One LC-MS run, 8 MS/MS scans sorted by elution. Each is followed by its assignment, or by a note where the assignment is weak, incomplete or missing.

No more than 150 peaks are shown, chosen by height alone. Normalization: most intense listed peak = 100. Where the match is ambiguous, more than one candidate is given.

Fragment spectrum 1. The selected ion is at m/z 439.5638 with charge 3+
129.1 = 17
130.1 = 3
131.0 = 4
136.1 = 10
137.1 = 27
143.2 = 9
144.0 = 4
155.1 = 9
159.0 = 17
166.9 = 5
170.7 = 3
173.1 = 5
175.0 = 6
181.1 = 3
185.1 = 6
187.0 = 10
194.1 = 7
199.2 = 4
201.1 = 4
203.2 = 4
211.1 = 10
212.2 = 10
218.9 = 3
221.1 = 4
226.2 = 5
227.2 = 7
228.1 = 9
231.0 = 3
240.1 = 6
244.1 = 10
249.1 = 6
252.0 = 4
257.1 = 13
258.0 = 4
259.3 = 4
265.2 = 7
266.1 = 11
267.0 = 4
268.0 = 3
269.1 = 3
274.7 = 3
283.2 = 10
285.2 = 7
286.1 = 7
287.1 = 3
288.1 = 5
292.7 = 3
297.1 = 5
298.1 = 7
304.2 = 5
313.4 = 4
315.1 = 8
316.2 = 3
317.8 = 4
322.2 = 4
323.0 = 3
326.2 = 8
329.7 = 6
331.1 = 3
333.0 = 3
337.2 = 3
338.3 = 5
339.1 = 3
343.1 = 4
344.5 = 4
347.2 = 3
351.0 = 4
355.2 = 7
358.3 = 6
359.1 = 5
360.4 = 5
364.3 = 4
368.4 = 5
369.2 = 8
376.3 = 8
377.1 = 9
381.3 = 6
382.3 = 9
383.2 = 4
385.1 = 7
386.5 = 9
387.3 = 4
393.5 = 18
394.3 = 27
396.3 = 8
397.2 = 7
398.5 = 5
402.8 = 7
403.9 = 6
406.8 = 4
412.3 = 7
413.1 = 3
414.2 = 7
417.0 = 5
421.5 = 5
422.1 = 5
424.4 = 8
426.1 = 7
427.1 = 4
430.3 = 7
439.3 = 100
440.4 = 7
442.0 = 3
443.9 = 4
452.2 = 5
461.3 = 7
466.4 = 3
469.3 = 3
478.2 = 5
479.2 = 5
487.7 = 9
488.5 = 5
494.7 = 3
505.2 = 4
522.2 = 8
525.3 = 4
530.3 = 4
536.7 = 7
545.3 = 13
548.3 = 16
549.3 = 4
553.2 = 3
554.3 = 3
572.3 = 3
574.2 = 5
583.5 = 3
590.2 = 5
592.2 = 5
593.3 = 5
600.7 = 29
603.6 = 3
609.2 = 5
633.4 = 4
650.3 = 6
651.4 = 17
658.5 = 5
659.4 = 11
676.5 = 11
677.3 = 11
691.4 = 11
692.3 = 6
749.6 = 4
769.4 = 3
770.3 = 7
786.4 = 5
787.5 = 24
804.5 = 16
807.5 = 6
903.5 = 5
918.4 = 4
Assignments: 155.1 y1 +K[Label:13C(6)15N(2)], 283.2 y2 +Q, 548.3 y4 +HQ, 676.5 y5 +Q, 804.5 y6 +Q, 402.8 y6^2, 903.5 y7 +V, 487.7 y8^2 +A, 545.3 y9^2 +D, 228.1 b2 +VQ, 343.1 b3 +D, 414.2 b4 +A, 257.1 b5^2 +V, 769.4 b7 +QQ, 137.1 y1-18, 394.3 y3-17 or y6-17^2, 549.3 y4 M+1
Proposed peptide: VQDAVQQHQQK[Label:13C(6)15N(2)]
Est. probability: 99%

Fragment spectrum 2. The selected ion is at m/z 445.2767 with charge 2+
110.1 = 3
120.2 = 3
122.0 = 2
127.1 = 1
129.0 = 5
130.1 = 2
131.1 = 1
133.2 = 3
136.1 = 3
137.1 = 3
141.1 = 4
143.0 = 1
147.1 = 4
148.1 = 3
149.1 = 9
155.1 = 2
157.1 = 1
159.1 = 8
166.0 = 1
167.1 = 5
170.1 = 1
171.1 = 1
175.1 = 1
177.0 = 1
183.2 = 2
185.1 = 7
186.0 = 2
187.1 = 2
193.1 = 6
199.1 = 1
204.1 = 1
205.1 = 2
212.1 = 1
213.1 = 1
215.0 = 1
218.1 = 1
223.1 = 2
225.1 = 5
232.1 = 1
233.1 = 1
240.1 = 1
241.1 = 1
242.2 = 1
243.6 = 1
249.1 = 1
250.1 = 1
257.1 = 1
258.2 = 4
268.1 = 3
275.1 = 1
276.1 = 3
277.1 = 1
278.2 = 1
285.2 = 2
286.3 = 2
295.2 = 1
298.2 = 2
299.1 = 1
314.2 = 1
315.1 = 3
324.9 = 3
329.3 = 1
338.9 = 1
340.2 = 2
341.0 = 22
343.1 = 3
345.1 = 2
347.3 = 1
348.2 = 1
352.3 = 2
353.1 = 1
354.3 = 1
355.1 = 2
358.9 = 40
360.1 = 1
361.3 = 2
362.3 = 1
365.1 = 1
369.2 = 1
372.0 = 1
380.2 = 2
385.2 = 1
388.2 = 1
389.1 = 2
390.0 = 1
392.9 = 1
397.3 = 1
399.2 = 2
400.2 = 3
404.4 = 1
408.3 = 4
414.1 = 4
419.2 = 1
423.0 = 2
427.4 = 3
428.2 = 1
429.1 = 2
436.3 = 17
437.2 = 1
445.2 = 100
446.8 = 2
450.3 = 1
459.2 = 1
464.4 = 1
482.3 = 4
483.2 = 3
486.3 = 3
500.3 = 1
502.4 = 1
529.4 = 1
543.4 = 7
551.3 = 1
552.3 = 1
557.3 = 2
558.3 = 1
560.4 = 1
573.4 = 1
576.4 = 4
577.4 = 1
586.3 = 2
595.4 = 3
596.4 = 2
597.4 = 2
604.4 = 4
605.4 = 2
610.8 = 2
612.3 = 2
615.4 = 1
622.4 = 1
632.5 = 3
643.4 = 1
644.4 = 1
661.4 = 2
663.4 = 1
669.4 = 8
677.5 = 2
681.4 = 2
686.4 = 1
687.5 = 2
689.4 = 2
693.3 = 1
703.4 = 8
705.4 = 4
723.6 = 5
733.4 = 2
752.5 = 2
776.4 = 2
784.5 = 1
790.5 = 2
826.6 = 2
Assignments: 185.1 y1 +R[Label:13C(6)15N(4)], 385.2 y3 +VT, 482.3 y4 +P, 595.4 y5 +L, 723.6 y6 +Q, 295.2 b2 +R[Label:13C(6)15N(4)]Q, 408.3 b3 +L, 604.4 b5 +PV, 705.4 b6 +T, 167.1 y1-18, 268.1 y2-18, 380.2 a3, 576.4 a5, 436.3 precursor-18^2, 605.4 b5 M+1
Proposed peptide: R[Label:13C(6)15N(4)]QLPVTR[Label:13C(6)15N(4)]
Est. probability: 99%

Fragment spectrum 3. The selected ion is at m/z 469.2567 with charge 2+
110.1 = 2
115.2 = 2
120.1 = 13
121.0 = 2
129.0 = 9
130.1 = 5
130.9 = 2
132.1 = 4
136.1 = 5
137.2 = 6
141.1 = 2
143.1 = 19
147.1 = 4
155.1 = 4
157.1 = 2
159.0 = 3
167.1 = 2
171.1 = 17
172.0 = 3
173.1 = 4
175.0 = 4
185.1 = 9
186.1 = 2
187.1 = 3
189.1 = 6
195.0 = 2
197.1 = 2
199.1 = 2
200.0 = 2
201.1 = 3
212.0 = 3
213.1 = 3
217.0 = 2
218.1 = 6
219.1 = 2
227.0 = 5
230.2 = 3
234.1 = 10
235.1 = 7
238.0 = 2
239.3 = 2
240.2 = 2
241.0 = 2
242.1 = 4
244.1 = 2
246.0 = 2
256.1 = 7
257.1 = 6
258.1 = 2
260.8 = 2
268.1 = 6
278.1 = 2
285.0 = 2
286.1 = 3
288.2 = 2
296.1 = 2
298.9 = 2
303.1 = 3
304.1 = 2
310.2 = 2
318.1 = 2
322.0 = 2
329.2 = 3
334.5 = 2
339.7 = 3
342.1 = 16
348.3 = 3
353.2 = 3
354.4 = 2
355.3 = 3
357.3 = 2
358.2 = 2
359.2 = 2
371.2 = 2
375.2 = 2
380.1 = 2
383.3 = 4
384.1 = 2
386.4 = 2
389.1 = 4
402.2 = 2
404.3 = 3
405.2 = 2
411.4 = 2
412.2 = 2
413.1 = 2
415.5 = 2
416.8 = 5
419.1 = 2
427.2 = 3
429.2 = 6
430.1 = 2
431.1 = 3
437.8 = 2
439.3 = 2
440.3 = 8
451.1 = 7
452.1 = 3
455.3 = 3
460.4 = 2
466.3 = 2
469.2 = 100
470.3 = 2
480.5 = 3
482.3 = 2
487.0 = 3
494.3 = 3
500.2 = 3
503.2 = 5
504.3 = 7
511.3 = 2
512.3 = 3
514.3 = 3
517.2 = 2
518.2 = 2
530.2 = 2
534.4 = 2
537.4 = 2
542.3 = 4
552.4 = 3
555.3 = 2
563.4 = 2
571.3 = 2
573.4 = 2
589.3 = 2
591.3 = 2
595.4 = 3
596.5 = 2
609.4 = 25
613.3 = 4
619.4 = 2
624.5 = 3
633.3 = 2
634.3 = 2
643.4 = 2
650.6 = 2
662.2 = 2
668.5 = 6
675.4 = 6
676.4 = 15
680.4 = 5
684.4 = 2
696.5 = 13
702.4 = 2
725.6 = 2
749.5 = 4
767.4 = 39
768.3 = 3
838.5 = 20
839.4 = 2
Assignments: 155.1 y1 +K[Label:13C(6)15N(2)], 268.1 y2 +I, 383.3 y3 +D, 512.3 y4 +E, 609.4 y5 +P, 696.5 y6 +S, 767.4 y7 +A, 838.5 y8 +A, 171.1 b2 +VA, 242.1 b3 +A, 329.2 b4 +S, 555.3 b6 +PE, 137.2 y1-18, 494.3 y4-18, 143.1 a2, 768.3 y7 M+1, 839.4 y8 M+1
Proposed peptide: VAASPEDIK[Label:13C(6)15N(2)]
Est. probability: 99%

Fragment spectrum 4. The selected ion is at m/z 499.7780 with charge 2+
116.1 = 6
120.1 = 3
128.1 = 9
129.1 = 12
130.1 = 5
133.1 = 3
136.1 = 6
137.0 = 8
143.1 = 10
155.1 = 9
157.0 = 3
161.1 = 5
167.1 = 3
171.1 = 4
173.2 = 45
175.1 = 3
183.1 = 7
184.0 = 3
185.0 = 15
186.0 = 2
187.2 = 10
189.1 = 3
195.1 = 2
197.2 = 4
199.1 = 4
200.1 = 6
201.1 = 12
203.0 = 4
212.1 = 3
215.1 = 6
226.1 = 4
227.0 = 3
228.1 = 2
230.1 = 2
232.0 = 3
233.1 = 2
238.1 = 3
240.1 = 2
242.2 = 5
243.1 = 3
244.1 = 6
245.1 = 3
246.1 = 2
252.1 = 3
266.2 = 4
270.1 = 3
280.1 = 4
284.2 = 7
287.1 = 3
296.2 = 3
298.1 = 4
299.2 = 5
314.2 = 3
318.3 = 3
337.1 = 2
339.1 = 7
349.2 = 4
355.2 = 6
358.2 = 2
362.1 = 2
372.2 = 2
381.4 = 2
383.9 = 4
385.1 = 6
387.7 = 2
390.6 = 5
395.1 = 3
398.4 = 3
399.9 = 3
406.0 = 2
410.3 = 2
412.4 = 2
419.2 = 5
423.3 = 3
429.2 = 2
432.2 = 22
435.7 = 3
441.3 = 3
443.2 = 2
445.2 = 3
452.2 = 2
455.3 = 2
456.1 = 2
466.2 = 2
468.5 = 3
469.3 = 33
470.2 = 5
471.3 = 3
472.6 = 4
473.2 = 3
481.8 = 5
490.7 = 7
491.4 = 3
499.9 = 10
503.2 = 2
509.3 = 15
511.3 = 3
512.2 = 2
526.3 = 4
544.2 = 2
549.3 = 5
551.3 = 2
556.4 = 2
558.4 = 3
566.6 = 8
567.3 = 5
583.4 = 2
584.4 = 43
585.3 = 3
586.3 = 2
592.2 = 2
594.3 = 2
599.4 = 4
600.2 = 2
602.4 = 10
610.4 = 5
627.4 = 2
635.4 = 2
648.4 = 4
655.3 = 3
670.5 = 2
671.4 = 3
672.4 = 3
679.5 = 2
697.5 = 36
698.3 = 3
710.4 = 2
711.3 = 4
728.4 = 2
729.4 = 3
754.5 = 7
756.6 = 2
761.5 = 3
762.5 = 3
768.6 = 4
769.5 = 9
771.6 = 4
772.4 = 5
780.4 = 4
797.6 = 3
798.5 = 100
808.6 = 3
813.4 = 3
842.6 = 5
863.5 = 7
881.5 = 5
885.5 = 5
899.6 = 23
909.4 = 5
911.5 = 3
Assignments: 185.0 y1 +R[Label:13C(6)15N(4)], 469.3 y4 +NGL, 584.4 y5 +D, 697.5 y6 +L, 798.5 y7 +T, 899.6 y8 +T, 201.1 b2 +VT, 679.5 y6-18, 780.4 y7-18, 881.5 y8-18, 627.4 b6-17, 173.2 a2, 470.2 y4 M+1, 585.3 y5 M+1, 698.3 y6 M+1
Proposed peptide: VTTLDNGLR[Label:13C(6)15N(4)]
Est. probability: 99%

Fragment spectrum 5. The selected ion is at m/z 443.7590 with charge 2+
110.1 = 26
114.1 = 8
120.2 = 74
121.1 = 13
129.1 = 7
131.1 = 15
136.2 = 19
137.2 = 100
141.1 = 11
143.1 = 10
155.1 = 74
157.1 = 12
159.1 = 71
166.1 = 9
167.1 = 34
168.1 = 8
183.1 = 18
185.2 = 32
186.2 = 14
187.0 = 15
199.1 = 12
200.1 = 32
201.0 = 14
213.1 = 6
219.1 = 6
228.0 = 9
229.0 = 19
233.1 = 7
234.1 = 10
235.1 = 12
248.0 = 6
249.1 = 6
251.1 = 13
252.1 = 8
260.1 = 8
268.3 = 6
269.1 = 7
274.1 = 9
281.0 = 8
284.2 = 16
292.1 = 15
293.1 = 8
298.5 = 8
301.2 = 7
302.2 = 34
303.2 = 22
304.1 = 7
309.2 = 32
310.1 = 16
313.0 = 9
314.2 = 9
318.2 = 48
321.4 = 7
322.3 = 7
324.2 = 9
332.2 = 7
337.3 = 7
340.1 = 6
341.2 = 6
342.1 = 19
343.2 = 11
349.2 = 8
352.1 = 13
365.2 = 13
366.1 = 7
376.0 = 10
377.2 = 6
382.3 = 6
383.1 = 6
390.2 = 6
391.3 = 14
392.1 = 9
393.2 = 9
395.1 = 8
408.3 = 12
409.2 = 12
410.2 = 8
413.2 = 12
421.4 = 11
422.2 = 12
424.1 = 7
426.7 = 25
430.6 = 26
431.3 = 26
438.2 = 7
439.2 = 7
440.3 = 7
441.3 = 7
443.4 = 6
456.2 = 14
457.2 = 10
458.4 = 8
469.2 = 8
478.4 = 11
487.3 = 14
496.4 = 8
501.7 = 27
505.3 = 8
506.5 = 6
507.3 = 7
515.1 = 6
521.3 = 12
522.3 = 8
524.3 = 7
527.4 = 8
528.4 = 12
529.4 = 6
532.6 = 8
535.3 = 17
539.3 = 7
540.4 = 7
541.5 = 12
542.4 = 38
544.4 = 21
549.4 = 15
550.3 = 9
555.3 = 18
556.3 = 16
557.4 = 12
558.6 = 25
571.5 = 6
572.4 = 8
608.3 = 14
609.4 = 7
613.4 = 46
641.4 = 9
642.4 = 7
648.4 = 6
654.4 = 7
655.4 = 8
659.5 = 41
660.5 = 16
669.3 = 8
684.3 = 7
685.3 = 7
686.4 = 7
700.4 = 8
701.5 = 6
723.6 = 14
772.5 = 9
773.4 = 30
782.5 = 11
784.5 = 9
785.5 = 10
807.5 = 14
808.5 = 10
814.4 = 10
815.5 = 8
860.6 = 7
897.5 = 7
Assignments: 155.1 y1 +K[Label:13C(6)15N(2)], 318.2 y2 +Y, 431.3 y3 +L, 544.4 y4 +L, 659.5 y5 +D, 772.5 y6 +L, 343.2 b3 +NLD, 137.2 y1-18, 301.2 y2-17, 527.4 y4-17, 641.4 y5-18, 438.2 b4-18, 439.2 b4-17, 200.1 a2, 136.2 immonium Y, 660.5 y5 M+1
Proposed peptide: NLDLLYK[Label:13C(6)15N(2)]
Est. probability: 90%

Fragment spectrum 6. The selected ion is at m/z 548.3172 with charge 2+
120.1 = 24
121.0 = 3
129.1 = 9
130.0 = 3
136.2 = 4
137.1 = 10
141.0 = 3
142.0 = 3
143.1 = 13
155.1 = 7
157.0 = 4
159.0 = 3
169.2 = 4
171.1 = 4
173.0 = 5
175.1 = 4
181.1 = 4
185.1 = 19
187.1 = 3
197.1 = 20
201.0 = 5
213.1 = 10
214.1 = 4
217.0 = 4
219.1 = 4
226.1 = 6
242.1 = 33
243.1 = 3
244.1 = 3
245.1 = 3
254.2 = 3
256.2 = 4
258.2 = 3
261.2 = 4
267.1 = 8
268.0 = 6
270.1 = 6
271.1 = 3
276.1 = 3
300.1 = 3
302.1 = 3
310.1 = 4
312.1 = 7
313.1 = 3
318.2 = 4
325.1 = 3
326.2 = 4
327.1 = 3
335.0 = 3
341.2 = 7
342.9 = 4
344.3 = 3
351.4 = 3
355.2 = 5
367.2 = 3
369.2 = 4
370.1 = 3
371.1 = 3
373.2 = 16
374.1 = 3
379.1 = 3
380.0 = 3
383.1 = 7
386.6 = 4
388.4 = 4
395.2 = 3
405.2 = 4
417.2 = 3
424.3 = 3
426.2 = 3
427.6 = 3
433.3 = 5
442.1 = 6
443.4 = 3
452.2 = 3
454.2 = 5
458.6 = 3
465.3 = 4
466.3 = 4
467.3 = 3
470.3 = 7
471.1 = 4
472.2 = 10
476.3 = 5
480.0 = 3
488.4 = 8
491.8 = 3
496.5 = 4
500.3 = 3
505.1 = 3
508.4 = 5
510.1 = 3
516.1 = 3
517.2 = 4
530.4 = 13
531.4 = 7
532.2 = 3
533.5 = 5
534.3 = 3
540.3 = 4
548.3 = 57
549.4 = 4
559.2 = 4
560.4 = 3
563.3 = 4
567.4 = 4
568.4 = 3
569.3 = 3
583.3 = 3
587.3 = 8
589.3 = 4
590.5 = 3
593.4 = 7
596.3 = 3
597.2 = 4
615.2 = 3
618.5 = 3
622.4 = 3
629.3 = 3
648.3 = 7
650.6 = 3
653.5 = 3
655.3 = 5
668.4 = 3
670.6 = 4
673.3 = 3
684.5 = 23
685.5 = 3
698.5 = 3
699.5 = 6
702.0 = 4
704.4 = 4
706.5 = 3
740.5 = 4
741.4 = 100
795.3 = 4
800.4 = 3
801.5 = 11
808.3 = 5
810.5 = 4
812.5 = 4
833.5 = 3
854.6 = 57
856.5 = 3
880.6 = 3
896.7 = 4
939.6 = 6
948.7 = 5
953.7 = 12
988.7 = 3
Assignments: 155.1 y1 +K[Label:13C(6)15N(2)], 226.1 y2 +A, 373.2 y3 +F, 472.2 y4 +V, 587.3 y5 +D, 684.5 y6 +P, 741.4 y7 +G, 854.6 y8 +I, 953.7 y9 +V, 143.1 b2 +AA, 242.1 b3 +V, 137.1 y1-18, 120.1 immonium F, 374.1 y3 M+1, 685.5 y6 M+1
Proposed peptide: AAVIGPDVFAK[Label:13C(6)15N(2)]
Est. probability: 99%

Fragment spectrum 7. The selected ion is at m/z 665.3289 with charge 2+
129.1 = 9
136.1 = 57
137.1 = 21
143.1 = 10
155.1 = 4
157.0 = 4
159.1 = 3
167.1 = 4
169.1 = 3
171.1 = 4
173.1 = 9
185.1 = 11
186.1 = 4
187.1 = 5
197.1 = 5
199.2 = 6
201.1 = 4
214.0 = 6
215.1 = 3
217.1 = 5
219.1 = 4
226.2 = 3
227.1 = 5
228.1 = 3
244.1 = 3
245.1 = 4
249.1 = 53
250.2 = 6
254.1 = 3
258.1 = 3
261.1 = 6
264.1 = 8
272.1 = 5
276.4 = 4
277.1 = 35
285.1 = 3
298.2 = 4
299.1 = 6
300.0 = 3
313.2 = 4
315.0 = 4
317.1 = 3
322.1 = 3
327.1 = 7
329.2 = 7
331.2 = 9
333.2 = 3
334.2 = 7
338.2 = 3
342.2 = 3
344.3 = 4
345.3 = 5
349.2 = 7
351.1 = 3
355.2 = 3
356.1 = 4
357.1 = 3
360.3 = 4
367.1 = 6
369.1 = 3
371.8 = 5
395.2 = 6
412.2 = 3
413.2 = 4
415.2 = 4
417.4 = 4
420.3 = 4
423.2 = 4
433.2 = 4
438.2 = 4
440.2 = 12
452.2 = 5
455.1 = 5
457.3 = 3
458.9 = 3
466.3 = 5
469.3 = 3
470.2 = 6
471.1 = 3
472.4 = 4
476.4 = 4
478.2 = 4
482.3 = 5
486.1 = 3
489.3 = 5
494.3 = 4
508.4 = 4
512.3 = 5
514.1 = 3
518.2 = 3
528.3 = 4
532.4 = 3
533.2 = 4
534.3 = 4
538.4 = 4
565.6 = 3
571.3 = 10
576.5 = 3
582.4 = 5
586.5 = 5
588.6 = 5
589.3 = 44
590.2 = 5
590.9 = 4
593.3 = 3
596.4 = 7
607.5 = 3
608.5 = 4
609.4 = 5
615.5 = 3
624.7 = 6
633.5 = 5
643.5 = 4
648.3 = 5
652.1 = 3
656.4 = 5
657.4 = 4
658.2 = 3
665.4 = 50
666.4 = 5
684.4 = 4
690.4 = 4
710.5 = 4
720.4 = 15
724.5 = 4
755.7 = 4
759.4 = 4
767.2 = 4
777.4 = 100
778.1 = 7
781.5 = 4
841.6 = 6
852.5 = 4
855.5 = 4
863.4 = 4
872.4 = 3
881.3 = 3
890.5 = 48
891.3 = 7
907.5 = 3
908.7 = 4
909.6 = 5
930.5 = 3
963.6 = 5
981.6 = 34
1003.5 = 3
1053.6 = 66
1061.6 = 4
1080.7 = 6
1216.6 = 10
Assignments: 185.1 y1 +R[Label:13C(6)15N(4)], 272.1 y2 +S, 329.2 y3 +G, 589.3 y5 +PY, 720.4 y6 +M, 777.4 y7 +G, 890.5 y8 +L, 1053.6 y9 +Y, 1216.6 y10 +Y, 277.1 b2 +LY, 440.2 b3 +Y, 167.1 y1-18, 571.3 y5-18, 759.4 y7-18, 249.1 a2, 412.2 a3, 136.1 immonium Y, 590.2 y5 M+1
Proposed peptide: LYYLGMPYGSR[Label:13C(6)15N(4)]
Est. probability: 99%

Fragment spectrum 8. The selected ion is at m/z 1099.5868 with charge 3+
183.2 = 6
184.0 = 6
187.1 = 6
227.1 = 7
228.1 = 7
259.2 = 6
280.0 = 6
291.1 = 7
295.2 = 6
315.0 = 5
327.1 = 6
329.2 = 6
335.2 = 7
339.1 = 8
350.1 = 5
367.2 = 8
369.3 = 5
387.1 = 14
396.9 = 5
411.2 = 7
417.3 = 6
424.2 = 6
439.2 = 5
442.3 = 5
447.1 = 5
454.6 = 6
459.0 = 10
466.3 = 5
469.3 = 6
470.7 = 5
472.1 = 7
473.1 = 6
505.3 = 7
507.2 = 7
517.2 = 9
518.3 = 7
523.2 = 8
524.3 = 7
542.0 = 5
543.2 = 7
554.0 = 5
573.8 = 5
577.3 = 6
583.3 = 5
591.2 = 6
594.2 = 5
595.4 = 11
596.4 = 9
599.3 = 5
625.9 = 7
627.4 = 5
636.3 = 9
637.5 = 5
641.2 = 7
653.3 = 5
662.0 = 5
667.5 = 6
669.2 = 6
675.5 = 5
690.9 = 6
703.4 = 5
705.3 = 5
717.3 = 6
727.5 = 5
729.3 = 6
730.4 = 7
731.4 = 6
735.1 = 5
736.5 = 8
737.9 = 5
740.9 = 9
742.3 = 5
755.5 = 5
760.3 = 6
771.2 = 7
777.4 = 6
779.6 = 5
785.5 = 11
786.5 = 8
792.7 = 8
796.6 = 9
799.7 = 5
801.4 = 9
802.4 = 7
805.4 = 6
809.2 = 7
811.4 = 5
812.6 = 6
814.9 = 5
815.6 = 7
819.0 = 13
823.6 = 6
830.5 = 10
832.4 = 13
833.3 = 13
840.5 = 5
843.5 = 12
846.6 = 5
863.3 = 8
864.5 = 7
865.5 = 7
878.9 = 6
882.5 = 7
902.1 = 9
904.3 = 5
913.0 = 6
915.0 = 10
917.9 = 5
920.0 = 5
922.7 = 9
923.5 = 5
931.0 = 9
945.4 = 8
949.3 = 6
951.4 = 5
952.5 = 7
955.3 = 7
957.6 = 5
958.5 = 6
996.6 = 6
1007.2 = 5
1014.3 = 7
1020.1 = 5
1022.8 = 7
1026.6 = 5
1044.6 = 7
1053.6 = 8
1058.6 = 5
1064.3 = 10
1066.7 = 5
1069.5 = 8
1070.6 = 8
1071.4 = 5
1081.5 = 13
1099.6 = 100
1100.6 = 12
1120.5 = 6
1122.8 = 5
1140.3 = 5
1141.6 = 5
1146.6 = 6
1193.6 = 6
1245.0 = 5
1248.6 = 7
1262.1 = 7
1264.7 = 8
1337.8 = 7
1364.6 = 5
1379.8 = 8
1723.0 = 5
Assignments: no assignments
Proposed peptide: not identified

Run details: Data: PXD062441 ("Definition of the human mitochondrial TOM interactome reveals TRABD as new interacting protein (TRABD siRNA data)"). organism=Homo sapiens. The sample: strain: HEK293 Flp-In T-REx; material: whole cell lysate; medium: SILAC DMEM high glucose with 10% dialyzed FBS; time: 72 h after siRNA transfection; silac mix: TRABD siRNA versus non-targeting siRNA. Enzyme: trypsin. Data were collected with HCD fragmentation on Orbitrap Ascend. The fragment scans are low resolution (about ±0.5 m/z).